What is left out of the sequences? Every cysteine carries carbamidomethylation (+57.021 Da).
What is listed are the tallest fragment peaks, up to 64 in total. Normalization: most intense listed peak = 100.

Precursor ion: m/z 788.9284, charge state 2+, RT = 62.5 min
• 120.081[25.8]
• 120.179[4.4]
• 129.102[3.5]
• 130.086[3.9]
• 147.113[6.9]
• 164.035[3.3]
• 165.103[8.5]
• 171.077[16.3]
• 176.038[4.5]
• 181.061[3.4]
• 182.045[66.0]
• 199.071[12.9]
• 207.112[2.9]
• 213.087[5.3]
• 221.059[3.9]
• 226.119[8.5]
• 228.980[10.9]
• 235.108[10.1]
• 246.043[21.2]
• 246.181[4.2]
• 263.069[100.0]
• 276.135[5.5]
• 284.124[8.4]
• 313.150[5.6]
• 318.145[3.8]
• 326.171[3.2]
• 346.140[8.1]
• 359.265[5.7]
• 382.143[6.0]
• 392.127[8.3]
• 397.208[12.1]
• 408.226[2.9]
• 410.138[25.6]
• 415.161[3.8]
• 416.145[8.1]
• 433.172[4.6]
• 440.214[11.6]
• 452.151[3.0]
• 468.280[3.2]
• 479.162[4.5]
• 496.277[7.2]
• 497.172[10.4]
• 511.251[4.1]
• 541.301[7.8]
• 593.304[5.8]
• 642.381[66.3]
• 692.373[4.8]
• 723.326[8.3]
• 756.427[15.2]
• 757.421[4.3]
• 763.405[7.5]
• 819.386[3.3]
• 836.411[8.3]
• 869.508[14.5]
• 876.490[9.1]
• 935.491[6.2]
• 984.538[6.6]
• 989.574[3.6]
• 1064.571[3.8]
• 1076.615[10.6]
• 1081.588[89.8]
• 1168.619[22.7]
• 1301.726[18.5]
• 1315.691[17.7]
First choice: FQPQSILAVASRPY
Probability correct: 85%
Could also be: n/a
Modifications: none; Precursor error: +0.8 ppm; Intensity explained: 12%; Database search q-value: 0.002; Termini: one end was not made by the enzyme
Fragment matches: imm. F at 120.081, b2 at 276.135, y5 at 593.304, y6 at 692.373, y7 at 763.405, y8 at 876.490, b9 at 984.538, y9 at 989.574, y10 at 1076.615, y12 at 1301.726

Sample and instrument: Recorded for this sample: organism: Metallosphaera javensis; material: whole cells; treatment: none (host monoculture). Enzymatic digestion was performed using trypsin. Instrument: Orbitrap Exploris 480; fragmentation: HCD.